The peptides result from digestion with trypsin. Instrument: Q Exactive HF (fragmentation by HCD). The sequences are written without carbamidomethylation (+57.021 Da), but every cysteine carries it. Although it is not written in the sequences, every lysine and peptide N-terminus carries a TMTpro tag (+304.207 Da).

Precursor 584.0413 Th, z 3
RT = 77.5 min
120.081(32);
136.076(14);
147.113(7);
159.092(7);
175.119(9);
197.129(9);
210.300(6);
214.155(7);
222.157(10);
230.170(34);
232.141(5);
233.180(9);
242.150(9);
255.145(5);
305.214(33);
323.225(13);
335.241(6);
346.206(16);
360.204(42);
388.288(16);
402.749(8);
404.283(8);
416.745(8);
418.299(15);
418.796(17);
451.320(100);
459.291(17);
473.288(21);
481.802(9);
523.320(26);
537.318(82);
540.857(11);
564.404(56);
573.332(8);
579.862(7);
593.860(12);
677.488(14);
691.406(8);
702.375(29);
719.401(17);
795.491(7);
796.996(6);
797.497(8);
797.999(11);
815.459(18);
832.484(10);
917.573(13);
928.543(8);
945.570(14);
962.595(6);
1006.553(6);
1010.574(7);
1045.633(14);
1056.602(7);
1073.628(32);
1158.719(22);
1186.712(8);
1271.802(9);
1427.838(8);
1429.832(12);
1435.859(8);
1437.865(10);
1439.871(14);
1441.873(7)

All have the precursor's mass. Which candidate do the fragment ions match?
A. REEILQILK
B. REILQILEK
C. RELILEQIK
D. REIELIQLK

Answer: A (REEILQILK). Ion matches (b and y): 13 for A, 1 for B, 4 for C and 8 for D.

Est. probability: 99%
Explained peaks:
| m/z | ion |
|---|---|
| 451.32 | y(1) |
| 564.40 | y(2) |
| 677.49 | y(3) |
| 719.40 | b(3) |
| 360.20 | b(3)²⁺ |
| 832.48 | b(4) |
| 416.75 | b(4)²⁺ |
| 945.57 | b(5) |
| 473.29 | b(5)²⁺ |
| 1073.63 | b(6) |
| 537.32 | b(6)²⁺ |
| 1186.71 | b(7) |
| 593.86 | b(7)²⁺ |
| 573.33 | b(2)-NH3 |
| 702.38 | b(3)-NH3 |
| 815.46 | b(4)-NH3 |
| 928.54 | b(5)-NH3 |
| 1056.60 | b(6)-NH3 |
| 691.41 | a(3) |
| 917.57 | a(5) |
| 1045.63 | a(6) |
| 1158.72 | a(7) |
| 214.16 | LQ-CO internal |
| 242.15 | LQ internal |
| 305.21 | cleaved tag |